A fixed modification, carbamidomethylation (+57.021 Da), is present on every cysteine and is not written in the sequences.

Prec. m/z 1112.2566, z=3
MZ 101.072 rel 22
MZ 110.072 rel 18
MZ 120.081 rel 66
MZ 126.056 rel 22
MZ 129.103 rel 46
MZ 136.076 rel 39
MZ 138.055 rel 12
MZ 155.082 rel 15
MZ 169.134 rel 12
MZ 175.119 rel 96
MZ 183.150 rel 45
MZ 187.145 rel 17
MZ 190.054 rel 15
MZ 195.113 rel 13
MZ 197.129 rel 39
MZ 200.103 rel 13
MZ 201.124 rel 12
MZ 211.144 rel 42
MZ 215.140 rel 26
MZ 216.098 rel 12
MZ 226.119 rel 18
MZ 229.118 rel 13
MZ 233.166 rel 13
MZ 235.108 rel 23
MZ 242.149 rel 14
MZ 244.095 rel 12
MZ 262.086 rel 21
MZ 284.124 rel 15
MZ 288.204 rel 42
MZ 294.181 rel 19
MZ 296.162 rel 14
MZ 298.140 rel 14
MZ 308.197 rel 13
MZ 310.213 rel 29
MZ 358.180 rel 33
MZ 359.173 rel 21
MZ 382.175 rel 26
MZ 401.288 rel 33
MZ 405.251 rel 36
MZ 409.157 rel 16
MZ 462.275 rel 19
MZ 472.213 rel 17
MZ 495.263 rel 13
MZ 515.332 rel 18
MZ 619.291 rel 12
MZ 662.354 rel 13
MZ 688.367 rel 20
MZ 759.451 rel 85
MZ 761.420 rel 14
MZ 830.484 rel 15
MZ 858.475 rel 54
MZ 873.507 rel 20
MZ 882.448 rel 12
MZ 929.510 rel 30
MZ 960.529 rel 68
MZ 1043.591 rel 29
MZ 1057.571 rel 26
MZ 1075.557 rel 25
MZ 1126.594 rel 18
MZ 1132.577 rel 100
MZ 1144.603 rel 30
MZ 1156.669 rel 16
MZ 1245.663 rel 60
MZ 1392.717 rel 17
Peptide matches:
- LTIPPPLGPEAVAQSPLM(+15.99)NFLGDSNPFNLLR, probable, 90%
PTMs: oxidation on M18 | Chemical formula: C152H240N38O44S | Calculated monoisotopic mass: 3333.7431 Da | Matched intensity: 62% | Bonds covered: 10 of 30 | Organism: Homo sapiens | Neutral mass: 3333.748 Da | Order not fixed by the main ion series: L1-T2, I3-F20, S24-N25, P26-F27
Ions assigned:
| m/z | ion |
|---|---|
| 1132.58 | y_10 |
| 175.12 | y_1 |
| 759.45 | y_6 |
| 960.53 | y_8 |
| 120.08 | immonium F |
| 1245.66 | y_11 |
| 183.15 | IP-CO internal |
| 211.14 | IP internal |
| 288.20 | y_2 |
| 197.13 | b_2-H2O |
| 405.25 | IPPP internal |
| 358.18 | PLM(+15.99) internal |
| 401.29 | y_3 |
| 310.21 | b_3-H2O |
| 215.14 | b_2 |
| 1075.56 | y_9 |
| 101.07 | immonium Q |
| 359.17 | NPF internal |
| 262.09 | M(+15.99)N internal |
| 462.28 | PPPLG internal |
| 515.33 | y_4 |
| 187.15 | a_2 |
| 409.16 | M(+15.99)NF internal |
| 155.08 | GP internal |
| 284.12 | GPE internal |
| 242.15 | AVA internal |
| 298.14 | PEA internal |
| 308.20 | IPP internal |
| 195.11 | PP internal |
| 200.10 | AQ internal |
| 216.10 | QS internal |
| 619.29 | PLM(+15.99)NF internal |

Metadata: Origin (species): Homo sapiens. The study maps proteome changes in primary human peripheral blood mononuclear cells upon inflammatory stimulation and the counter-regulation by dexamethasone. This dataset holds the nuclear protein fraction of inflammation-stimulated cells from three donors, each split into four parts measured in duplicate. Sample details: material: peripheral blood mononuclear cells; treatment: inflammatory stimulation; extract: nuclear proteins; method: Q Exactive LC-MS/MS. The protease used was trypsin. Precursors were fragmented using HCD.